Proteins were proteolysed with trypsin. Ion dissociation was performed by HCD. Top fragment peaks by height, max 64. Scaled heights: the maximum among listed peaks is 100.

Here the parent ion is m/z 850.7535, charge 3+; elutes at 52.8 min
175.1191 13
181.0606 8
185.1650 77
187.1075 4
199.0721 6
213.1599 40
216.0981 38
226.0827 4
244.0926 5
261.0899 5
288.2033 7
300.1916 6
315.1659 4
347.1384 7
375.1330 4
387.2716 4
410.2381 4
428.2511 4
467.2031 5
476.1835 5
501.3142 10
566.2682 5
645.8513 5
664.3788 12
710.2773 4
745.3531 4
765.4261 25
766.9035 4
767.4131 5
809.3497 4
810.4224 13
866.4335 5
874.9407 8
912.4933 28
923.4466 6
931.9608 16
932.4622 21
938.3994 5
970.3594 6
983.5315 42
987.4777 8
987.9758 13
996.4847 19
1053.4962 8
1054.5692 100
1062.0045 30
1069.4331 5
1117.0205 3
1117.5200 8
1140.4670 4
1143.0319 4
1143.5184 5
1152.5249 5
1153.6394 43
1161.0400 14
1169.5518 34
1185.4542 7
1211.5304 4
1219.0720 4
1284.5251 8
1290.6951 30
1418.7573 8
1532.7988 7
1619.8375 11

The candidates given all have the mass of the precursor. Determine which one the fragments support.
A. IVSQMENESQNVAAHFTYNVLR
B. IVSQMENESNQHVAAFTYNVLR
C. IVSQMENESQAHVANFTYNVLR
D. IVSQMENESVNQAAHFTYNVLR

B: IVSQMENESNQHVAAFTYNVLR. Number of matched b and y ions: 22 for A, 26 for B, 20 for C and 21 for D.

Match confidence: near certain, 99%
Matched peaks:
175.12 → y1
185.17 → a2
187.11 → VS internal
213.16 → b2
216.10 → SQ internal
226.08 → EN-H2O internal
244.09 → EN internal
261.09 → ME internal
288.20 → y2
300.19 → b3
315.17 → VSQ internal
347.14 → SQM internal
375.13 → MEN internal
387.27 → y3
410.24 → b4-H2O
428.25 → b4
467.20 → SNQH internal
476.18 → SQME internal
501.31 → y4
645.85 → y11^2
664.38 → y5
765.43 → y6
766.90 → y13^2
810.42 → y14^2
866.43 → y15-NH3^2
874.94 → y15^2
912.49 → y7
923.45 → y16-NH3^2
931.96 → y16^2
932.46 → y16^2+i
983.53 → y8
987.48 → y17-H2O^2
987.98 → y17-NH3^2
996.48 → y17^2
1053.50 → y18-NH3^2
1054.57 → y9
1062.00 → y18^2
1117.02 → y19-H2O^2
1117.52 → y19-NH3^2
1153.64 → y10
1161.04 → y20-NH3^2
1169.55 → y20^2
1219.07 → y21^2
1290.70 → y11
1418.76 → y12
1532.80 → y13
1619.84 → y14